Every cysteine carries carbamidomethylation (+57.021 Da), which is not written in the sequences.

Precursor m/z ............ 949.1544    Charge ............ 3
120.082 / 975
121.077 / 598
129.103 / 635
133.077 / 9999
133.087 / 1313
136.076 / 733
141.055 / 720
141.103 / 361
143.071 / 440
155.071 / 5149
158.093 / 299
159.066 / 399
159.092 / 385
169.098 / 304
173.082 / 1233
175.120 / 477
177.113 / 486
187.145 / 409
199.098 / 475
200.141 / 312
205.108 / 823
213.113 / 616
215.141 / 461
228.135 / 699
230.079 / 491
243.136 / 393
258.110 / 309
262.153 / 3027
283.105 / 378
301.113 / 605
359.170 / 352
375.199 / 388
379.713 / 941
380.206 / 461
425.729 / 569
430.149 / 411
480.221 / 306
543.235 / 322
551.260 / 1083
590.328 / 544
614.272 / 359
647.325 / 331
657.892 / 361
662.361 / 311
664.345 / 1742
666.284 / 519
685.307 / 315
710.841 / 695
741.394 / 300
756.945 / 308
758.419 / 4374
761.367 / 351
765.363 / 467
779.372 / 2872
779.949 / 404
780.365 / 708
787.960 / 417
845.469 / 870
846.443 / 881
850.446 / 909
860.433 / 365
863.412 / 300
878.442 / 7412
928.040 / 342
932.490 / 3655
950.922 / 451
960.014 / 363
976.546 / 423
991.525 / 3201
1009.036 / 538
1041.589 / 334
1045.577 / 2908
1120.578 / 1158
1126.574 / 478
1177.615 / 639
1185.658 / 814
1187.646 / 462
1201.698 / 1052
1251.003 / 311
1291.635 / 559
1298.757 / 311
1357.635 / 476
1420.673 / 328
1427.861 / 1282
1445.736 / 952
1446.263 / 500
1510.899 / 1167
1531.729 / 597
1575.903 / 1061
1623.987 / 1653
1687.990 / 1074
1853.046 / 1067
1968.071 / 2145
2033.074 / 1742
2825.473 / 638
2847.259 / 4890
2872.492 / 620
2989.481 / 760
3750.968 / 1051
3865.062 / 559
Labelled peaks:
* 175.120 = y1 +R
* 262.153 = y2 +S
* 590.328 = y5 +TLN
* 758.419 = y7 +PA
* 379.713 = y7^2
* 932.490 = y9 +SS
* 1045.577 = y10 +L
* 359.170 = b3 +PNF
* 158.093 = y1-NH3
* 741.394 = y7-NH3
* 756.945 = y14-H2O^2
* 120.082 = immonium F
Likeliest peptide: PNFNGNTLDNDIMLIKLSSPATLNSR
Match confidence: highly likely, 85%
Mods: none; Theoretical neutral mass: 2844.4440 Da; Mass error: -0.9 ppm; Intensity explained: 17%; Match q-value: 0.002; Protein match: Trypsin (P00761); Protein's organism: Sus scrofa; Specificity: one end was not made by the enzyme; Order not shown by the fragments: P1-F3, N4-K16, P20-A21, T22-N24

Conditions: Taxonomy: Homo sapiens. Conditions of this sample: strain: Jurkat clone E6-1; material: cells; medium: RPMI-1640 with 10% FBS. Proteins were subjected to digestion with trypsin. Spectrometer: Q Exactive. Peaks come from MaxQuant's processed lists, in which most multiply charged fragments are given as 1+.